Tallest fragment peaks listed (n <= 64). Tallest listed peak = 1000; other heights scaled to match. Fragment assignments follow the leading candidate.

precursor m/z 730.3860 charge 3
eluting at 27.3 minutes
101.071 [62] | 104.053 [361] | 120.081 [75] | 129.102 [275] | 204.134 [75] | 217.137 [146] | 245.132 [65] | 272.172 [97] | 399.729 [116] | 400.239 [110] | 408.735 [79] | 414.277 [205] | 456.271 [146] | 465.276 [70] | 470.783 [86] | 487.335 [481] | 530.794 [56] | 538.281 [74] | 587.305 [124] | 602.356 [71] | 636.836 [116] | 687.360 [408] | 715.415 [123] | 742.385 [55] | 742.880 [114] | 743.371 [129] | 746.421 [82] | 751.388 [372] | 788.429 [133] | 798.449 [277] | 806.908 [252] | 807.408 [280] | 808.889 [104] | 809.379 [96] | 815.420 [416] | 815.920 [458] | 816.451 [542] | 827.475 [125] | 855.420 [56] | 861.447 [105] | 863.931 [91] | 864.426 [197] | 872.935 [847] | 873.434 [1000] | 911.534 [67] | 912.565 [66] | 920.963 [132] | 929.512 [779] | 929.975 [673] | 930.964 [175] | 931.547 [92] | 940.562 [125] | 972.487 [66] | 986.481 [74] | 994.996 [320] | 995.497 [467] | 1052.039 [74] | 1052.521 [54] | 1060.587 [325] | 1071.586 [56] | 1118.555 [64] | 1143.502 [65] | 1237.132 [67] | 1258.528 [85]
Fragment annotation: 204.134 (y2 +GK), 414.277 (y4 +PL), 746.421 (y7 +GFQ), 861.447 (y8 +D), 1118.555 (y10 +EQ), 827.475 (b8), 940.562 (b9 +L), 470.783 (b9²⁺), 1071.586 (b10 +M), 129.102 (y1-H2O), 972.487 (y9-NH3), 815.420 (b15-H2O²⁺), 912.565 (a9), 101.071 (immonium Q), 104.053 (immonium M), 120.081 (immonium F), 815.920 (b15-H2O²⁺ isotope)
Peptide matches:
1. LKRGDASVLMEQDGFQPLGK [strong, 90%]
Modified residues: none
Theoretical neutral mass: 2188.1310 Da
Precursor error: +2.3 ppm
Matched intensity: 21%
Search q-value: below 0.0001
Protein: Uncharacterized protein (Amuc_0520, B2UNY8)
Protein positions: 159-178
Observed mass: 2188.136 Da
Probably mixed in: IGFKPTATLMIDQQTVNRDGEDARLK, 4+, precursor 730.13. Ions: 487.335 (y4), 715.415 (b7), 788.429 (y7), 1060.587 (b10)

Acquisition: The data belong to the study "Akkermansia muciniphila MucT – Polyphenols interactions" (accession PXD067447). Sample source (organism): Akkermansia muciniphila ATCC BAA-835. Experimental condition: strain: MucT (ATCC BAA-835); material: cells; medium: basal medium; treatment: vehicle control; time: 21 h. Protein cleavage by trypsin. Which instrument and fragmentation? Orbitrap Exploris 480 and HCD.